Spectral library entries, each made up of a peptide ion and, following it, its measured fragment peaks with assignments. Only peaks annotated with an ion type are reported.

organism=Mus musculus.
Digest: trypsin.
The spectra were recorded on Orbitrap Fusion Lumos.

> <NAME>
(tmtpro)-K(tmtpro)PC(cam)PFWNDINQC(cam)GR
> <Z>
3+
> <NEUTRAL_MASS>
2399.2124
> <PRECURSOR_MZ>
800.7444
mz | Height | Annotation
:--- | :--- | :---
120.080 | 72 | imm(F)
158.092 | 91 | y1-NH3
159.091 | 90 | imm(W)
175.118 | 248 | y1
217.133 | 94 | internal PF-CO
230.095 | 69 | internal PC(cam)-CO
232.140 | 78 | y2
245.128 | 71 | internal PF
258.090 | 115 | internal PC(cam)
305.214 | 422 | tag ion
343.160 | 44 | internal NDI
369.261 | 257 | b1++
375.144 | 67 | y3-NH3
392.171 | 60 | y3
405.159 | 45 | internal C(cam)PF
416.156 | 46 | internal WND
497.802 | 156 | b3++
502.212 | 82 | internal PC(cam)PF
503.202 | 38 | y4-NH3
520.228 | 63 | y4
545.250 | 39 | internal PFWN
617.245 | 78 | y5-NH3
619.864 | 115 | b5++
634.271 | 182 | y5
660.277 | 147 | internal PFWND
709.521 | 61 | a1
730.327 | 40 | y6-NH3
737.515 | 140 | b1
747.355 | 846 | y6
827.437 | 95 | b8++
845.357 | 53 | y7-NH3
862.382 | 185 | y7
959.399 | 79 | y8-NH3
976.424 | 314 | y8
1145.474 | 67 | y9-NH3
1162.503 | 400 | y9
1309.572 | 103 | y10
1389.595 | 60 | y11-NH3
1406.623 | 500 | y11
1566.657 | 81 | y12
1646.678 | 121 | y13-NH3
1663.705 | 999 | y13
Estimated confidence: 0.99